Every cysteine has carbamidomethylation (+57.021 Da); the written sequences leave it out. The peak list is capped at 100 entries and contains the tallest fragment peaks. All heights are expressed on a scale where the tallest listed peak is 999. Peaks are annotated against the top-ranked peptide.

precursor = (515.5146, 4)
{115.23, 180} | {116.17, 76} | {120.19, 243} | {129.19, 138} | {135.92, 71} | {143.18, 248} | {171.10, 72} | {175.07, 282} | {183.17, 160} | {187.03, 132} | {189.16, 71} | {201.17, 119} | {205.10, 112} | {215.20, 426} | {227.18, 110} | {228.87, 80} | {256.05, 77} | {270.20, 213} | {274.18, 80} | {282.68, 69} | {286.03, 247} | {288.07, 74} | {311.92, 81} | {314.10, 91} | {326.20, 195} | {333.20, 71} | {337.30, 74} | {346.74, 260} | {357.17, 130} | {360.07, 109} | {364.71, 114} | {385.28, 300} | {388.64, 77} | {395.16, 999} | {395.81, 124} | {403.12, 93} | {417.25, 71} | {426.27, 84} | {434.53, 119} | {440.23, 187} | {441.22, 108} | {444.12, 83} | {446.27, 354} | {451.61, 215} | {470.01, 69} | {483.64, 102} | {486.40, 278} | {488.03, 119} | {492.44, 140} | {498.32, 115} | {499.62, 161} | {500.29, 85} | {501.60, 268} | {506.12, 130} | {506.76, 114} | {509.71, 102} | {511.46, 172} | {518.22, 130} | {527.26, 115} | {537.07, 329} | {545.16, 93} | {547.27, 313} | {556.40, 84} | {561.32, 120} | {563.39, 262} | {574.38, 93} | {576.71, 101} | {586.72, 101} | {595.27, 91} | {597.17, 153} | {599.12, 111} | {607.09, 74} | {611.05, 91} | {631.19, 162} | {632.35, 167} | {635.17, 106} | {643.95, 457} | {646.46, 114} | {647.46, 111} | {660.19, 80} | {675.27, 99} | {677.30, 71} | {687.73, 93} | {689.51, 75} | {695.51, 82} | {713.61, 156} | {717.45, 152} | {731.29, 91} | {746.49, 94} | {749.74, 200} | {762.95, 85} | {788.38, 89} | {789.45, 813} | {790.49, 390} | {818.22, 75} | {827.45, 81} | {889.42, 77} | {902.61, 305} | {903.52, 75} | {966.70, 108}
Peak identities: y1 +R 175.07; y3 +QH 440.23; y6 +PHD 789.45; y6^2 395.16; y7 +L 902.61; y9^2 +AV 537.07; y10^2 +V 586.72; y11^2 +D 643.95; b2 +AA 143.18; b6 563.39; a2 115.23; imm(F) 120.19; y6+i 790.49; y7+i 903.52
Sequence: AAFGSEPIDVAVLPHDQHR (confidence 99%)
Modifications: none
Intensity explained: 31%
Observed mass: 2058.029 Da
Stretches of unproven order: F3-E6, P7-I8, A11-V12, P14-D16, Q17-H18

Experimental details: The sample is from Methylorubrum extorquens PA1. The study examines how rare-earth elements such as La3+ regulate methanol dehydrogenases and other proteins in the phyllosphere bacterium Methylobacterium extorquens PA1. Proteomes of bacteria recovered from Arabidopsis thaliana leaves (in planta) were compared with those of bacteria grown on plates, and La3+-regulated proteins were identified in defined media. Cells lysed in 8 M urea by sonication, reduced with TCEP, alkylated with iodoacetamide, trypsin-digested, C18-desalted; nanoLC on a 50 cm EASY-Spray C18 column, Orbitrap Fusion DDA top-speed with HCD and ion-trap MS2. Recorded for this sample: strain: PA1; material: bacterial cells. Protease: trypsin. Acquisition details: instrument Orbitrap Fusion, fragmentation HCD. Fragment masses are of low resolution, good to about 0.5 m/z.